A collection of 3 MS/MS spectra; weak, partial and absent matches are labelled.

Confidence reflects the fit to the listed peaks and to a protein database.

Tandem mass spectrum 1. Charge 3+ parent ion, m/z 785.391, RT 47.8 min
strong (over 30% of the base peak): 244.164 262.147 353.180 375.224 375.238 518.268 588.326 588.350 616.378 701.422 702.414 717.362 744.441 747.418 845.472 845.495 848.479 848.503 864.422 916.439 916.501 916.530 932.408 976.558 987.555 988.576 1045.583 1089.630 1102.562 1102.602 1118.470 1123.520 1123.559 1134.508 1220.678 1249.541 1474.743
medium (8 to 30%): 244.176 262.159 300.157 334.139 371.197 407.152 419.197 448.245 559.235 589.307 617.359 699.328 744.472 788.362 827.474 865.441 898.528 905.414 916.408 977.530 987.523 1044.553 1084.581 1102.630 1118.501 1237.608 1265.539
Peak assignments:
y2 244.164
y6 588.326
y7 701.422
b8 788.362
y8 848.479
b9 916.408
y9 976.558
y10 1089.630
b11 1134.508
y11 1220.678
b12 1265.539
Sequence: VAMQDATAQM[+15.9949]AMLQFISSGLPK
Probability correct: 55%
Alternative assignments: VAMQDATAQMAM[+15.9949]LQFISSGLPK (confidence 30%); VAM[+15.9949]QDATAQMAMLQFISSGLPK (confidence 5%)
The site of the modification is ambiguous.
Precursor neutral mass: 2353.151 Da

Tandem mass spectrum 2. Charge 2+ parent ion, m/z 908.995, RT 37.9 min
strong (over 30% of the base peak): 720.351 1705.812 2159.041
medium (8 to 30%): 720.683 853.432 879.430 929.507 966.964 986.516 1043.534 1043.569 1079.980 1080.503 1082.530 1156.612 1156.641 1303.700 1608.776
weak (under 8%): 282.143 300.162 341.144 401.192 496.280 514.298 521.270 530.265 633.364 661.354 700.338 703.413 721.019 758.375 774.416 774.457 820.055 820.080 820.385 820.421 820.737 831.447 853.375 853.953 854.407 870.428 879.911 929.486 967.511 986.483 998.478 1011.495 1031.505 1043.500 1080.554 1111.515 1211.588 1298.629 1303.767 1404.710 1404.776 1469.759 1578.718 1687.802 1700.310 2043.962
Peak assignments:
b5-H2O 496.280
a6 633.364
b6 661.354
y6 703.413
b8 831.447
y8 929.507
b10-H2O 967.511
y9 986.516
y10 1043.534
y11 1156.641
b12-NH3 1211.588
y12 1303.700
y13 1404.776
Sequence: LPTTTFIGGPENTLSLR
Probability correct: 90%
Modifications: none | Matched intensity: 16% | Bonds covered: 7 of 16 | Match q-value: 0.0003 | Precursor neutral mass: 1815.975 Da

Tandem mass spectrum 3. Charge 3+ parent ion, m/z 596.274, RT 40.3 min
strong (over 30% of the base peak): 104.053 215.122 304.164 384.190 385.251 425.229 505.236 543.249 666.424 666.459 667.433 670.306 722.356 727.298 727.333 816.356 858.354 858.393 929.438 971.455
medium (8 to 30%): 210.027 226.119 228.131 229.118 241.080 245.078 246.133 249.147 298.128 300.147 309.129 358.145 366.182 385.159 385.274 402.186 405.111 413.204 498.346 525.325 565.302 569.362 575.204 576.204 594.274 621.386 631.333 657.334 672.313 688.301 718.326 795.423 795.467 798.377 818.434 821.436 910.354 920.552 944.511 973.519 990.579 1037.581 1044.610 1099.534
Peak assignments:
immonium M 104.053
y3 425.229
b5 575.204
y6 670.306
b6 688.301
y7 727.333
b7 816.356
y8 858.354
b8 929.438
y9 971.455
Sequence: VADEC[+57.0215]IQIMGGMGFMK
Probability correct: 90%
Modifications: carbamidomethylation on C5 | Matched intensity: 25% | Bonds covered: 7 of 15 | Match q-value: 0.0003 | Precursor neutral mass: 1785.800 Da

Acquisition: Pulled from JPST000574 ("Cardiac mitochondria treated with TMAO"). Material from Mus musculus was analysed. Cardiac mitochondrial fractions; SDS-PAGE lanes cut into 7 sections, in-gel trypsin digestion; nano-LC (ChromeXP C18 chip, trap and elute, 40 min gradient) coupled to TripleTOF 5600+ via nano-ESI, duplicate injections. Sample conditions: run type: fraction series; material: cardiac mitochondria; extract: SDS-PAGE in-gel tryptic digest. The digest was prepared with trypsin. Spectra were acquired on TripleTOF 5600.